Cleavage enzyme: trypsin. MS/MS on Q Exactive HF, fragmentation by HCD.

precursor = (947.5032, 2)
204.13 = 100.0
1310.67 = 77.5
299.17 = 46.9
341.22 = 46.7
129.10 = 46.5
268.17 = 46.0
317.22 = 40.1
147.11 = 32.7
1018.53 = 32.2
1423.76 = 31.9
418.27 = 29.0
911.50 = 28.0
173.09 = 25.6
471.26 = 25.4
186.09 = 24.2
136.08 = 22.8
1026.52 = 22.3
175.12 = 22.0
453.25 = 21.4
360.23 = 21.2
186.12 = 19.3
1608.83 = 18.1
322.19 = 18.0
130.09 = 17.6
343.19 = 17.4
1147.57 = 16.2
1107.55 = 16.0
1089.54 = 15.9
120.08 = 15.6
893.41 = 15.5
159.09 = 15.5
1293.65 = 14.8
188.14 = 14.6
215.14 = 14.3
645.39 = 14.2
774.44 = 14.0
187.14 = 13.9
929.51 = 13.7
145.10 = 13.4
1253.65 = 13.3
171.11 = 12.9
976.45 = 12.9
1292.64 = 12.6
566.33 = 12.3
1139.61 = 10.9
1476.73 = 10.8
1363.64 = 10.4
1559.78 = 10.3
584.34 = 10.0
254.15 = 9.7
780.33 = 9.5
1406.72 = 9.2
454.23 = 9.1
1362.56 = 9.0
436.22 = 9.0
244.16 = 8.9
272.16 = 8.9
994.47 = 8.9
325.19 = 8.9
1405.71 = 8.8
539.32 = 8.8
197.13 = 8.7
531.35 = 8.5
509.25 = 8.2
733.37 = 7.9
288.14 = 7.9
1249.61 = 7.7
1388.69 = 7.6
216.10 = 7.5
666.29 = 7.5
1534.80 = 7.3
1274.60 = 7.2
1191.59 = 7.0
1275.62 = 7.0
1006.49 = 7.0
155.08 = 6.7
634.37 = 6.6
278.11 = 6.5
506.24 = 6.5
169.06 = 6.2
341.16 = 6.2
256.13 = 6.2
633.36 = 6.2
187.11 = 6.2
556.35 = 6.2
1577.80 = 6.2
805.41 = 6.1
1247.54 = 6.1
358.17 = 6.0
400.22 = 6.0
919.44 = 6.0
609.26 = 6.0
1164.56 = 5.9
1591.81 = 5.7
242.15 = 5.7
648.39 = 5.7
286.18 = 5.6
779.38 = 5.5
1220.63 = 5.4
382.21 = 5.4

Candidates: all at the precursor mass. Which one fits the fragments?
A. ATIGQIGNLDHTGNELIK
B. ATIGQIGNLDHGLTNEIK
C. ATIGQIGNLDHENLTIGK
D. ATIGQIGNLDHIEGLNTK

C, namely ATIGQIGNLDHENLTIGK. b and y ions that find a matching peak: 14 for A, 14 for B, 22 for C and 14 for D.

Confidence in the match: 99%
Explained peaks:
147.11 y1
204.13 y2
317.22 y3
418.27 y4
531.35 y5
645.39 y6
774.44 y7
911.50 y8
1026.52 y9
1139.61 y10
1253.65 y11
1310.67 y12
1423.76 y13
1608.83 y15
173.09 b2
286.18 b3
343.19 b4
471.26 b5
584.34 b6
1249.61 b12
1476.73 b14
1577.80 b15
129.10 y1-H2O
130.09 y1-NH3
186.12 y2-H2O
187.11 y2-NH3
1293.65 y12-NH3
1406.72 y13-NH3
1534.80 y14-NH3
1591.81 y15-NH3
155.08 b2-H2O
268.17 b3-H2O
325.19 b4-H2O
453.25 b5-H2O
454.23 b5-NH3
566.33 b6-H2O
1559.78 b15-H2O
145.10 a2
556.35 a6
171.11 IG internal
186.09 GQ internal
187.14 TI-CO internal
197.13 TI-H2O internal
215.14 TI internal
242.15 QI internal
254.15 TIG-H2O internal
272.16 TIG internal
299.17 IGQ internal
400.22 TIGQ internal